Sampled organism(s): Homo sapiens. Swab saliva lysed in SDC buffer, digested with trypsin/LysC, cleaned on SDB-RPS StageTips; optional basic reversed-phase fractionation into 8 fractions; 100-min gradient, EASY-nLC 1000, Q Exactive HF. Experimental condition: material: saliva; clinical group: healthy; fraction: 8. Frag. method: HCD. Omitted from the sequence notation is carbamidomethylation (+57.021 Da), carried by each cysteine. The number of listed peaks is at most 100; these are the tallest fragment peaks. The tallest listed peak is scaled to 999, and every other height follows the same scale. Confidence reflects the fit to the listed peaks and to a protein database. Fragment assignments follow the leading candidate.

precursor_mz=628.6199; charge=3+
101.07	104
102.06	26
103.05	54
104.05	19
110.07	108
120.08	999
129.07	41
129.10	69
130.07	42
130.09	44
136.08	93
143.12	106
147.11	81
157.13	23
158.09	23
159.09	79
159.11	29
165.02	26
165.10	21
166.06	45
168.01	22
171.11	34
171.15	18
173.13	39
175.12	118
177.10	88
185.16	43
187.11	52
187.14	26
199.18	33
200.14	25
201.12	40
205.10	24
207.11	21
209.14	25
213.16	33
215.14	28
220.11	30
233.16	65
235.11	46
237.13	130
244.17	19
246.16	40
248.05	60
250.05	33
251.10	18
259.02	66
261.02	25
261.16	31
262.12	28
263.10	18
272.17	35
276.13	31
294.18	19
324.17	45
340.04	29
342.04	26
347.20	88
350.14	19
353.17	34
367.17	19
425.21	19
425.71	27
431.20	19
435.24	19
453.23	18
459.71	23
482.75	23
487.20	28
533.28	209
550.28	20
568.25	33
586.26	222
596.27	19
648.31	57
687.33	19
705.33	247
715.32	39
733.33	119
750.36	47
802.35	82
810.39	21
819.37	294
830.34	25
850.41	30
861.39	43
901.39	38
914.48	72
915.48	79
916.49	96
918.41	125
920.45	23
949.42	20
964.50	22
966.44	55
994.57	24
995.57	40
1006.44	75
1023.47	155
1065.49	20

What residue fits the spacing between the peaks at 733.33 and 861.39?
The difference is 128.06, which corresponds to glutamine (Q), residue mass 128.06.

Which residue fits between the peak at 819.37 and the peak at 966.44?
The interval measures 147.07 and matches phenylalanine (F), residue mass 147.07.

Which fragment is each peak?
- F immonium, 120.08
- y7, 819.37
- y6, 705.33
- b5, 586.26
- y4, 533.28
- y9, 1023.47
- b2, 237.13
- b8, 918.41
- b6, 733.33
- y1, 175.12
- H immonium, 110.07
- Q immonium, 101.07
- y3, 347.20
- internal-GF-28, 177.10
- y7-17, 802.35
- W immonium, 159.09
- y9-17, 1006.44
- y5, 648.31
- y8, 966.44
- internal-SF, 235.11
- b3, 324.17
- b7, 861.39
- y2, 246.16
- b6-18, 715.32
- b8-17, 901.39
- y6^2+, 353.17
- b5-18, 568.25
- internal-FQ, 276.13
- internal-HSFD, 487.20
- internal-FN, 262.12
- a2, 209.14
- internal-GF, 205.10
- b8^2+, 459.71
- y1-17, 158.09
- y3-18^2+, 165.10
- internal-SF-28, 207.11
- y8-17, 949.42
- b9, 1065.49
- internal-SFD, 350.14
- b6^2+, 367.17
- y6-18, 687.33
- b7^2+, 431.20
- internal-FD, 263.10
- b4-18, 453.23

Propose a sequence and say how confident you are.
{"VHSFDFQGFNGDWTAR": 0.99}

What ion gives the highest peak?
It is F immonium at m/z 120.08: the immonium ion of phenylalanine.